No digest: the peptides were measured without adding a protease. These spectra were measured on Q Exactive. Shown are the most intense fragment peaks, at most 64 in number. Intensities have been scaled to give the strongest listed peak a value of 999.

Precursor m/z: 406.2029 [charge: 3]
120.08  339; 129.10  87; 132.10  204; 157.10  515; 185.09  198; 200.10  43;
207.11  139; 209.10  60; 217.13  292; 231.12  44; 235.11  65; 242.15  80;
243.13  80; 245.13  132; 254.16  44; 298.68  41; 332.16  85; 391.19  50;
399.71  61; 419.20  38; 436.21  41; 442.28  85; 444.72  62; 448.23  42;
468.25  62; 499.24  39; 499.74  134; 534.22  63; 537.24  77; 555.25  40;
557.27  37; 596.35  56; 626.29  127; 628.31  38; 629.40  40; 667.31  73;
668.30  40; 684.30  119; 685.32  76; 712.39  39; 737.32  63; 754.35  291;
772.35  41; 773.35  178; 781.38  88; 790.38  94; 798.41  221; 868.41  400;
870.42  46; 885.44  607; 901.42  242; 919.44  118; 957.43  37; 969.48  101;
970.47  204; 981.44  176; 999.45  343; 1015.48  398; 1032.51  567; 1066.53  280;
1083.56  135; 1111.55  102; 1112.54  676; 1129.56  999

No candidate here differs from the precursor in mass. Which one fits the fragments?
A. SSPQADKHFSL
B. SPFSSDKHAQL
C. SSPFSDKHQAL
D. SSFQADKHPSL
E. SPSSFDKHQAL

Option B.

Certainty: 99%
Fragment assignments: 132.10 [y1], 157.10 [a2], 185.09 [b2], 200.10 [int AQ], 207.11 [int FS-CO], 209.10 [int HA], 217.13 [int PF-CO], 235.11 [int FS], 242.15 [y2-H2O], 243.13 [y2-NH3], 245.13 [int PF], 298.68 [y5++], 332.16 [b3], 391.19 [y7-NH3++], 399.71 [y7++], 419.20 [b4], 468.25 [y4], 534.22 [int PFSSD], 596.35 [y5], 781.38 [y7-NH3], 798.41 [y7], 868.41 [y8-NH3], 885.44 [y8], 957.43 [b9], 1015.48 [y9-NH3], 1032.51 [y9], 1111.55 [y10-H2O], 1112.54 [y10-NH3], 1129.56 [y10]